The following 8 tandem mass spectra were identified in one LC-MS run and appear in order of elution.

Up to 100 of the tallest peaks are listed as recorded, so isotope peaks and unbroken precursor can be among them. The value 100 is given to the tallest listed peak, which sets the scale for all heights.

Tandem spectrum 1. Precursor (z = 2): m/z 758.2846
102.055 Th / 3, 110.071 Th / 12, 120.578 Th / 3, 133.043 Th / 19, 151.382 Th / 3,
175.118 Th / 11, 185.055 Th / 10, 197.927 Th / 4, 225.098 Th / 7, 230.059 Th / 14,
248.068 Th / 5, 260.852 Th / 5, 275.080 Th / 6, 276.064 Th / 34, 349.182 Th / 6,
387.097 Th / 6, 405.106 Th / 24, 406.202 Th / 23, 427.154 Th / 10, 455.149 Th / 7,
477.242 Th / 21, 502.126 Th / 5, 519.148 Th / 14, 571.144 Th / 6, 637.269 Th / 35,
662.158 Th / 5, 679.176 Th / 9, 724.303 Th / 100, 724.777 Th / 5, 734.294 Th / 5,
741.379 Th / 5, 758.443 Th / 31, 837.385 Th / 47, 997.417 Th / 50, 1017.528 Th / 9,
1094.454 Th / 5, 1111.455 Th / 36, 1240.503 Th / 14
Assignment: C(cam)DENC(cam)LSC(cam)AGSSR (confident, 99%)
Mods: carbamidomethylation on C1, carbamidomethylation on C5 and carbamidomethylation on C8
Cleavages seen: 10 of 12
Order taken from the database: C1-D2
Annotated peaks:
  724.303 y7
  997.417 y9
  837.385 y8
  1111.455 y10
  637.269 y6
  276.064 b2
  405.106 b3
  406.202 y4
  477.242 y5
  133.043 a1
  1240.503 y11
  519.148 b4
  175.118 y1
  679.176 b5
  349.182 y3
  387.097 b3-H2O
  275.080 internal-NC(cam)
  662.158 b5-NH3
  248.068 a2
  502.126 b4-NH3
  102.055 imm. E

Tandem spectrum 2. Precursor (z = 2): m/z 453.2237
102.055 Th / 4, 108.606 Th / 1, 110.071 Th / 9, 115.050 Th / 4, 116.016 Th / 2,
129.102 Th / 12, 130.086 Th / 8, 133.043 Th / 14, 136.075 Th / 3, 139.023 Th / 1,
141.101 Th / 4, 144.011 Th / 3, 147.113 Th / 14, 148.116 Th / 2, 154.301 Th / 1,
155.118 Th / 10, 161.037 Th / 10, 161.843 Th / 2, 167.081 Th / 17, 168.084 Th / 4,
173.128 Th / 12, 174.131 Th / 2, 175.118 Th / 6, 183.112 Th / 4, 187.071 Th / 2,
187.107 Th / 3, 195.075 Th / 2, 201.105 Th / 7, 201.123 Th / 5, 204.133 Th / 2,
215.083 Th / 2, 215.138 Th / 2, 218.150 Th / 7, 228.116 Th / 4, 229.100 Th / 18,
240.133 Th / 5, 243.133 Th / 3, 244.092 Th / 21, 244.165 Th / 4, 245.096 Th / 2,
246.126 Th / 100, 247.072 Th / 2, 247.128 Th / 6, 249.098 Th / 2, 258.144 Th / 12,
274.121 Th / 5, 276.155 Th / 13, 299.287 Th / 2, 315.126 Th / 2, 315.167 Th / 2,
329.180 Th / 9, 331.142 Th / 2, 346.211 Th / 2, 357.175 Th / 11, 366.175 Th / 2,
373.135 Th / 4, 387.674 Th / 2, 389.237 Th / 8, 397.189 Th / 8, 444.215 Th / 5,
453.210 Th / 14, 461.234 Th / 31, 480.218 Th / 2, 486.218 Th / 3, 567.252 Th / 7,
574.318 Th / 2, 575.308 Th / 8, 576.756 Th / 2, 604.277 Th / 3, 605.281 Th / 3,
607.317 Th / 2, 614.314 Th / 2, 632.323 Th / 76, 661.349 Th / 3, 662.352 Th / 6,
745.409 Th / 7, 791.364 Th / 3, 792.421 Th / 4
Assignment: C(cam)IGGEIEK (confident, 99%)
Mods: carbamidomethylation on C1
Cleavages seen: 6 of 7
Order taken from the database: G4-E5
Annotated peaks:
  246.126 a2
  632.323 y6
  244.092 internal-GGE
  133.043 a1
  147.113 y1
  276.155 y2
  129.102 y1-H2O
  258.144 y2-H2O
  357.175 internal-IGGE
  130.086 y1-NH3
  389.237 y3
  575.308 y5
  745.409 y7
  247.128 a2 isotope
  444.215 prec-H2O(2+)
  274.121 b2
  115.050 internal-GG
  102.055 imm. E
  243.133 internal-EI
  245.096 internal-GGE isotope
  614.314 y6-H2O
  215.138 internal-EI-CO
  331.142 b3
  187.071 internal-GE
  148.116 y1 isotope

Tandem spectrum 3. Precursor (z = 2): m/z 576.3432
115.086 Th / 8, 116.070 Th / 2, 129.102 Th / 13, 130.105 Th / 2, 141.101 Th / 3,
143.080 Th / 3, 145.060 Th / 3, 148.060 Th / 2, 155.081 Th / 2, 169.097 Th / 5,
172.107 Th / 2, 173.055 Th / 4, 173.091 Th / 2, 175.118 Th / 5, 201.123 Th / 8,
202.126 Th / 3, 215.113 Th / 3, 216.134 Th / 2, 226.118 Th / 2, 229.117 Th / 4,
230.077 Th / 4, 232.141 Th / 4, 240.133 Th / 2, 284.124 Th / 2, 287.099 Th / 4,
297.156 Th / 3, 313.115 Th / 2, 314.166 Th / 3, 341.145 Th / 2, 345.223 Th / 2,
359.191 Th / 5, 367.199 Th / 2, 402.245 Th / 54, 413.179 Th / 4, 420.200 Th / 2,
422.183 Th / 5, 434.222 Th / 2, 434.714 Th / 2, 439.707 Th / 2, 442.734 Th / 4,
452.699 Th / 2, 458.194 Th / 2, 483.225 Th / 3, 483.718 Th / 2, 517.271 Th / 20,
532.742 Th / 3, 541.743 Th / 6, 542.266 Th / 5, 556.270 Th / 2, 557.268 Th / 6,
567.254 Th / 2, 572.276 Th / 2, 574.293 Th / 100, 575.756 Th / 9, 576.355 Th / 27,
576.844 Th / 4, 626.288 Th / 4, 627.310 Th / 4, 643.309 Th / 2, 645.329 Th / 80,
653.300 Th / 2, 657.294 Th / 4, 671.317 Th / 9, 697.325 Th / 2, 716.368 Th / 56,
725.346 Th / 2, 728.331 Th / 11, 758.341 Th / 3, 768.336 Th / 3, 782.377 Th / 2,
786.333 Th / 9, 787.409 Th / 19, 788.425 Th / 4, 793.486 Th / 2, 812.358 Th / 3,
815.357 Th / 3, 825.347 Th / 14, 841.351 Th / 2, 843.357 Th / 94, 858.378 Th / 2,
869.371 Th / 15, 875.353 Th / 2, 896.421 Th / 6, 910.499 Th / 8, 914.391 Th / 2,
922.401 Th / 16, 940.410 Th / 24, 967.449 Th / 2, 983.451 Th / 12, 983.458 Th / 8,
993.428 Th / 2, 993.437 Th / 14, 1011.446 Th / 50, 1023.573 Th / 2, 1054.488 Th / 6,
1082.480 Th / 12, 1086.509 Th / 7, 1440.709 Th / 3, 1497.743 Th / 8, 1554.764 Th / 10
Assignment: KLSLTLHPDK (probable, 85%)
Mods: none
Cleavages seen: 3 of 9
Order taken from the database: S3-H7, P8-K10
Annotated peaks:
  129.102 y1-H2O
  910.499 y8
  359.191 y3
  1023.573 y9
  130.105 y1-H2O isotope
  793.486 b7

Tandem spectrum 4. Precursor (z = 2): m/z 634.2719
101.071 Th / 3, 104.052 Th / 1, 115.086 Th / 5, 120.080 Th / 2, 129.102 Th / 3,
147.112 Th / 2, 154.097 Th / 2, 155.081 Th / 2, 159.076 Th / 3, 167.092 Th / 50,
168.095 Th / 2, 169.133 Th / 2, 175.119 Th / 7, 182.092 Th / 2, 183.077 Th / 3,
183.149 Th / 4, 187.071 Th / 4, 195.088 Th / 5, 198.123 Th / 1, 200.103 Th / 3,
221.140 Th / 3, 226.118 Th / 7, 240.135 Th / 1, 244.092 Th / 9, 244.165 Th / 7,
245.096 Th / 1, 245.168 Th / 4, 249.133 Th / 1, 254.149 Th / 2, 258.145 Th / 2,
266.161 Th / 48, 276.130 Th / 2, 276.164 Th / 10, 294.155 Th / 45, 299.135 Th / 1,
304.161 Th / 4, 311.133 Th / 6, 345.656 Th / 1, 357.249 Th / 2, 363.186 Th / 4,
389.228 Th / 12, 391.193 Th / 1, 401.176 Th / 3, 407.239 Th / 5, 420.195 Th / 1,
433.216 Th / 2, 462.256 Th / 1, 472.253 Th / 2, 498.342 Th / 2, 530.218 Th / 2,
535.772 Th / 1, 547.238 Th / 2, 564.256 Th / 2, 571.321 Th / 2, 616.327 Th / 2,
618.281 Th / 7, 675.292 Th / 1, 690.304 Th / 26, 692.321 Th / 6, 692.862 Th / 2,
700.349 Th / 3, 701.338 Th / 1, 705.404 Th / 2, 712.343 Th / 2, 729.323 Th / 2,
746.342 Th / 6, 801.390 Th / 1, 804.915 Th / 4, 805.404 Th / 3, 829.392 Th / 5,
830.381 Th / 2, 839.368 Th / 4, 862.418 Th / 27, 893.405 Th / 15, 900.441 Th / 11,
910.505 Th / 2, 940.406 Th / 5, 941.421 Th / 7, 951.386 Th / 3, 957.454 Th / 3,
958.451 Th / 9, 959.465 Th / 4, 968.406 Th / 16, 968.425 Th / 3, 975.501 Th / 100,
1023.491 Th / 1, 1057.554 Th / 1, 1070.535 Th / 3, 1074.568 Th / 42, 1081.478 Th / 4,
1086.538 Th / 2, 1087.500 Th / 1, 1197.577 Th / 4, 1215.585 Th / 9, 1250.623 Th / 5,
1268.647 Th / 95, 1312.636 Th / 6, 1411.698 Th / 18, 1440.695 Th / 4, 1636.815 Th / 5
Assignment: DAGMFQAQDER (probable, 90%)
Mods: none
Cleavages seen: 7 of 10
Order taken from the database: D1-A2, A7-D9
Annotated peaks:
  893.405 y7
  244.092 b3
  175.119 y1
  618.281 y5
  746.342 y6
  304.161 y2
  1081.478 y9
  187.071 b2
  159.076 a2
  101.071 imm. Q
  401.176 y3-H2O
  120.080 imm. F
  729.323 y6-NH3
  530.218 y4-NH3
  104.052 imm. M
  245.096 b3 isotope
Likely also present: RVSEVEEEKEPVPQPLPSDDTR [z=4] - y2 276.164, y3 391.193, b4 472.253, b5 571.321, y6 690.304, y8 900.441, b8 958.451, b9 1086.538, b10 1215.585, b11 1312.636, b12 1411.698, b14 1636.815

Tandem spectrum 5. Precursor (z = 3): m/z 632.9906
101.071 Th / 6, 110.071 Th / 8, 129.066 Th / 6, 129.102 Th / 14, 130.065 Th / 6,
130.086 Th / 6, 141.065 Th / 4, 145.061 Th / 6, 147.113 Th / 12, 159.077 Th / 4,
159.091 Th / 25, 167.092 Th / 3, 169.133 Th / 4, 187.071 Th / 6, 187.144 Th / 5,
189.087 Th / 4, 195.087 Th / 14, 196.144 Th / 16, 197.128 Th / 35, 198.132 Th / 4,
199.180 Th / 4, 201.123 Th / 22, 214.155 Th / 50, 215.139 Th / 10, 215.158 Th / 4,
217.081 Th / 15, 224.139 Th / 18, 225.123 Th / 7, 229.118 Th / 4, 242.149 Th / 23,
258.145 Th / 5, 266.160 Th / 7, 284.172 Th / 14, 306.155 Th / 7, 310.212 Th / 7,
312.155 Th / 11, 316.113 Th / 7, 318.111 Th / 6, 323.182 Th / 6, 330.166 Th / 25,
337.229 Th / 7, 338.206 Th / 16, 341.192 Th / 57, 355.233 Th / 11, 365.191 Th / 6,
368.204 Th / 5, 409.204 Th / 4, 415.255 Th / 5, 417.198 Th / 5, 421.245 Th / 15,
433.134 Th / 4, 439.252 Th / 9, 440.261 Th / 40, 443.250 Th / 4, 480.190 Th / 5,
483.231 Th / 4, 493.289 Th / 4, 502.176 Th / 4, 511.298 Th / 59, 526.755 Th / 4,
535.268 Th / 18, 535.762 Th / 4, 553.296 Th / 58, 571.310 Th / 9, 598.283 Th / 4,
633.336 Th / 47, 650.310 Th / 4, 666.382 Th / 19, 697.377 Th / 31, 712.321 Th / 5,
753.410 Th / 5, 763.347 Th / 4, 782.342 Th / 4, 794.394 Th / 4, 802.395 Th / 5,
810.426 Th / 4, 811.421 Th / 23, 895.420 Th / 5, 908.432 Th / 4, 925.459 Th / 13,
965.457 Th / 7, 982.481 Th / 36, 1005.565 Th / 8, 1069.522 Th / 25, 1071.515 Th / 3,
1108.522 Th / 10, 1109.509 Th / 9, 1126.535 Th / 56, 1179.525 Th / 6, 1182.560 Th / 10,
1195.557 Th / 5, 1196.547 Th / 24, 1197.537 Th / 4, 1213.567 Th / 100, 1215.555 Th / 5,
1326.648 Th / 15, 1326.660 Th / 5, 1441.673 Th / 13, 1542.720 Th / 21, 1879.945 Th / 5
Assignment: QLITDISGSGNNWAVGHK (confident, 99%)
Mods: none
Cleavages seen: 16 of 17
Order taken from the database: Q1-L2
Annotated peaks:
  1213.567 y12
  511.298 y5
  553.296 b5-H2O
  341.192 y3
  1126.535 y11
  214.155 a2
  440.261 y4
  982.481 y9
  197.128 internal-IT-H2O
  697.377 y6
  1069.522 y10
  330.166 internal-ITD
  159.091 imm. W
  1196.547 y12-NH3
  811.421 y7
  242.149 b2
  201.123 internal-IS
  1542.720 y15
  666.382 b6-H2O
  535.268 y10(2+)
  224.139 b2-H2O
  338.206 b3-NH3
  217.081 internal-TD
  284.172 y2
  129.102 y1-H2O
  195.087 internal-GH
  1441.673 y14
  925.459 y8
  147.113 y1
  312.155 internal-ITD-H2O
  355.233 b3
  1108.522 y11-H2O
  1182.560 b12-H2O
  215.139 internal-IT
  1109.509 y11-NH3
  439.252 b4-NH3
  571.310 b5
  110.071 imm. H
  225.123 b2-NH3
  965.457 y9-NH3
  266.160 y2-H2O
  101.071 a1
  145.061 internal-SG
  323.182 y3-H2O
  130.086 y1-NH3
  365.191 internal-AVGH
  258.145 internal-ISG
  1326.660 y13
  417.198 internal-TDIS
  753.410 b7-H2O
  187.144 internal-IT-CO
  1195.557 y12-H2O
  763.347 y15-NH3(2+)
  810.426 b8-H2O
  229.118 internal-DI
  598.283 y12-H2O(2+)
  908.432 y8-NH3
  794.394 y7-NH3
  443.250 internal-LITD
  189.087 internal-TD-CO
  483.231 y9-NH3(2+)
  198.132 internal-IT-H2O isotope
  215.158 a2 isotope
  167.092 internal-GH-CO

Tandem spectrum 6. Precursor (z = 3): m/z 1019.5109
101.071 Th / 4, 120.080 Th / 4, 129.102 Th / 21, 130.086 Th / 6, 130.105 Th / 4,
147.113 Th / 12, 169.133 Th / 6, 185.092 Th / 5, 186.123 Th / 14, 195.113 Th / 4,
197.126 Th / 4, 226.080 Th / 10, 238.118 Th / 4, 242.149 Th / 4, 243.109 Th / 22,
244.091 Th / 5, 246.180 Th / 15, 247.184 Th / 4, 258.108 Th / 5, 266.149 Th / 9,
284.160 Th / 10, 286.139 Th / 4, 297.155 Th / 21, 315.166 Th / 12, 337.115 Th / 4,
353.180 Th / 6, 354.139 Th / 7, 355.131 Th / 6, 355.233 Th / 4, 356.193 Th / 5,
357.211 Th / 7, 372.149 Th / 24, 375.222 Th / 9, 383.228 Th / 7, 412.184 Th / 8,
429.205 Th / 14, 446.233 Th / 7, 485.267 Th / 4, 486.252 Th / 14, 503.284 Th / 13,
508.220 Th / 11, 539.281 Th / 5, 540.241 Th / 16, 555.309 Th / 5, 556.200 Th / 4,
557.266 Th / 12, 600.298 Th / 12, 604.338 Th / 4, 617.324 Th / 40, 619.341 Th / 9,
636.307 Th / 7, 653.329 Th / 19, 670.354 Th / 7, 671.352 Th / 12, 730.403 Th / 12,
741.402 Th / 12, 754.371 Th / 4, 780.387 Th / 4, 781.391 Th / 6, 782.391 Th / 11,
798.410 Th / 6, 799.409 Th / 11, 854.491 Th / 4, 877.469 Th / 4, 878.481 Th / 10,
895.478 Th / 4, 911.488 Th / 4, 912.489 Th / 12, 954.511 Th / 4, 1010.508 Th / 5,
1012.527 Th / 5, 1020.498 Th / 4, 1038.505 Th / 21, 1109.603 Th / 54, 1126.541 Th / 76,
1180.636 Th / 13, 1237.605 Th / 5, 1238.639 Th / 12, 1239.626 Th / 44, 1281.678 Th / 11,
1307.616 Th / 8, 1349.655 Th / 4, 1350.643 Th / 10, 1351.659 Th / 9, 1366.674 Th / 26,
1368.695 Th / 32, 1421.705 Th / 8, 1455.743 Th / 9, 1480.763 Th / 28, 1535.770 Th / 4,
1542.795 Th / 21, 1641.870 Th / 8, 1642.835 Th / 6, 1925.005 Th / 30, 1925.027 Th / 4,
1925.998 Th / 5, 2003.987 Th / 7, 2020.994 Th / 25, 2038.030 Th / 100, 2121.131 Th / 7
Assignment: SSSSEGGVSASPVPSVVSSSTAPSALHTLQSR (probable, 90%)
Mods: none
Cleavages seen: 14 of 31
Order taken from the database: S1-S11, P14-V16, P23-A25, L29-R32
Annotated peaks:
  1109.603 y10
  1368.695 y13
  1925.005 y19
  1542.795 y15
  503.284 y4
  1180.636 y11
  741.402 y6
  1281.678 y12
  1455.743 y14
  1641.870 y16
  2121.131 y21
  244.091 b3-H2O
  1012.527 y20(2+)
  1925.998 y19 isotope
  555.309 y10(2+)
  954.511 y19-NH3(2+)
  101.071 imm. Q
  604.338 y5
  854.491 y7

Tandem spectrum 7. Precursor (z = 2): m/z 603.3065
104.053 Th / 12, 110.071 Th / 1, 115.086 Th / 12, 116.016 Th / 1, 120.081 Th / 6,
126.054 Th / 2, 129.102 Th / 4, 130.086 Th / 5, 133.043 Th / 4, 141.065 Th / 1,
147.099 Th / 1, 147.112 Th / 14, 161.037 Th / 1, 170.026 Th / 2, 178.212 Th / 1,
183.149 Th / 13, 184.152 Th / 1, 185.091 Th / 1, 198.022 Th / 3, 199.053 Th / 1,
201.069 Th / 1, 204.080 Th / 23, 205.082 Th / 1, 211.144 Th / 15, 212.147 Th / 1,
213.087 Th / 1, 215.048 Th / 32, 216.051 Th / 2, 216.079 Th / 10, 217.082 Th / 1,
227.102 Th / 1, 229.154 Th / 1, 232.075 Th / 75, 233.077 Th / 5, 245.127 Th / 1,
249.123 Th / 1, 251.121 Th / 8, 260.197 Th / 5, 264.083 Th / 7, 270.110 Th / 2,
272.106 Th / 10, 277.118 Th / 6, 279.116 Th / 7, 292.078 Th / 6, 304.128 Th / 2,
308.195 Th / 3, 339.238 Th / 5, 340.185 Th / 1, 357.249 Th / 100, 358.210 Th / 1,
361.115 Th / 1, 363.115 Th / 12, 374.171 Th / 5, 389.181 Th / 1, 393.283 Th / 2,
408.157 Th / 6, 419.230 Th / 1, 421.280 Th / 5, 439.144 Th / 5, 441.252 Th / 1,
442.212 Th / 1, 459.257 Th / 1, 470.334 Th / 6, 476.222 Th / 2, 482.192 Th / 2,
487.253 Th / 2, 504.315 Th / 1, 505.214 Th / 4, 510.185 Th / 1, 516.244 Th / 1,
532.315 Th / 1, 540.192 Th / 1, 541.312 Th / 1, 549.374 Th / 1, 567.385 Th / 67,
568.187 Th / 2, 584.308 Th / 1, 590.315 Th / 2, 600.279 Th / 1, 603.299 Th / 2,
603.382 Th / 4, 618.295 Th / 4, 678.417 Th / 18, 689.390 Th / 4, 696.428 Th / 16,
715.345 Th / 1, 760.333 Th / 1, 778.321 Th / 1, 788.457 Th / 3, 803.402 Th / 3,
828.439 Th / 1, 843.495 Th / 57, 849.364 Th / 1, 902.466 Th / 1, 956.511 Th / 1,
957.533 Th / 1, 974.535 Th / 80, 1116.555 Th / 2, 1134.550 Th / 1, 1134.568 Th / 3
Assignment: AC(cam)MFEPLPIK (confident, 99%)
Mods: carbamidomethylation on C2
Cleavages seen: 9 of 9
Order taken from the database: none
Annotated peaks:
  357.249 y3
  974.535 y8
  232.075 b2
  567.385 y5
  843.495 y7
  204.080 a2
  678.417 y6-H2O
  696.428 y6
  211.144 internal-PL
  147.112 y1
  183.149 internal-PL-CO
  104.053 imm. M
  363.115 b3
  251.121 internal-MF-CO
  264.083 internal-C(cam)M-CO
  279.116 internal-MF
  277.118 internal-FE
  292.078 internal-C(cam)M
  470.334 y4
  120.081 imm. F
  408.157 internal-MFE
  130.086 y1-NH3
  421.280 internal-PLPI
  260.197 y2
  233.077 b2 isotope
  339.238 y3-H2O
  374.171 internal-FEP
  439.144 internal-C(cam)MF
  505.214 internal-MFEP
  129.102 y1-H2O
  133.043 imm. C(cam)
  1134.568 y9
  308.195 internal-PLP
  1116.555 y9-H2O
  487.253 internal-FEPL
  568.187 internal-C(cam)MFE
  212.147 internal-PL isotope
  510.185 b4
  205.082 a2 isotope
  227.102 internal-EP
  249.123 internal-FE-CO
  340.185 internal-EPL
  849.364 b7
  184.152 internal-PL-CO isotope

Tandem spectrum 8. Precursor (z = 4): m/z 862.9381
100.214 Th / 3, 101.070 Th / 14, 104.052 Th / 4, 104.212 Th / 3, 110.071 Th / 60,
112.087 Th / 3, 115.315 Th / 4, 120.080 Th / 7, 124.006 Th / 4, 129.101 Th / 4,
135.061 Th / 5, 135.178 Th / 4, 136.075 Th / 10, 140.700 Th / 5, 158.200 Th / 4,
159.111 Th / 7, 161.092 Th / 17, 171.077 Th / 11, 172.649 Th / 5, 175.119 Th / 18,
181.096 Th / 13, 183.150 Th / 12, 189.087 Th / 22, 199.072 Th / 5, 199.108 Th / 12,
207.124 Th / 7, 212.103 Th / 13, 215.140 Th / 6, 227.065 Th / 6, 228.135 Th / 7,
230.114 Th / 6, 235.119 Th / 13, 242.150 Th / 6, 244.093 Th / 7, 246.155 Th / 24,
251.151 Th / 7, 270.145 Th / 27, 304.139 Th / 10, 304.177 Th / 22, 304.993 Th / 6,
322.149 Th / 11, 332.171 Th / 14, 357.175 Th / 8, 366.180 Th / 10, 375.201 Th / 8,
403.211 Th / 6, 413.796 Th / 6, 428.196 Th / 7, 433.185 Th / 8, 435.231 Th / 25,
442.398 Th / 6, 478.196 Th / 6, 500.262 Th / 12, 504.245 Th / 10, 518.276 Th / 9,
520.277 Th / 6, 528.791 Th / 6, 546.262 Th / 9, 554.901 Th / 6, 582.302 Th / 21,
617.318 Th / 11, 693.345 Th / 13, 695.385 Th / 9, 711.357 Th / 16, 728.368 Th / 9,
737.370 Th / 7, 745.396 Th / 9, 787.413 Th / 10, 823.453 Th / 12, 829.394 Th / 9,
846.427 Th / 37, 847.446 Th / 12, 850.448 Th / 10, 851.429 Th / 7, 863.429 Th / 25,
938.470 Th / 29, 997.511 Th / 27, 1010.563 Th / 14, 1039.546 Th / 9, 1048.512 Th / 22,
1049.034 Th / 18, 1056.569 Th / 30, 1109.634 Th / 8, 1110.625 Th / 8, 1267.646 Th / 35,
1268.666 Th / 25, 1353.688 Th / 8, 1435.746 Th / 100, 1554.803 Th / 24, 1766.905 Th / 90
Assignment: TSVQPSHLFIQDPTMPPHPAPNPLTQLEEAR (confident, 99%)
Mods: none
Cleavages seen: 16 of 30
Order taken from the database: T1-S2, V3-H7, I10-D12, P13-M15, P16-H18, P19-A20, P21-N22, P23-L24
Annotated peaks:
  1435.746 y13
  1766.905 y16
  110.071 imm. H
  846.427 y7
  1267.646 y11
  1056.569 y9
  270.145 b3-H2O
  997.511 b9
  1554.803 y14-H2O
  246.155 y2
  189.087 b2
  582.302 internal-PSHLF
  175.119 y1
  161.092 a2
  101.070 imm. Q
  332.171 internal-PPH
  235.119 internal-PH
  181.096 internal-PT-H2O
  212.103 internal-PN
  199.108 internal-PT
  500.262 internal-PPHPA
  617.318 y5
  171.077 b2-H2O
  322.149 internal-PSH
  504.245 y4
  304.139 internal-PSH-H2O
  850.448 b8
  829.394 y7-NH3
  745.396 y6
  1039.546 y9-NH3
  695.385 internal-PSHLFI
  728.368 y6-NH3
  375.201 y3
  1353.688 b12
  357.175 internal-IQD
  120.080 imm. F
  737.370 b7
  207.124 internal-PH-CO
  251.151 internal-HL
  228.135 internal-VQ
  244.093 internal-QD
  242.150 internal-IQ
  520.277 y9-NH3(2+)
  230.114 internal-TQ
  528.791 y9(2+)
  403.211 internal-PHPA
  215.140 internal-LT
  104.052 imm. M
  112.087 imm. R-NH3

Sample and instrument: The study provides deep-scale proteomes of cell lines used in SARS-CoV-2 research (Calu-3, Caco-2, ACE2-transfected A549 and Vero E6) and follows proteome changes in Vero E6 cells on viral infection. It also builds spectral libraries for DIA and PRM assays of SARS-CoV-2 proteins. Digestion of the proteins employed trypsin. Spectra were acquired on Orbitrap Fusion Lumos.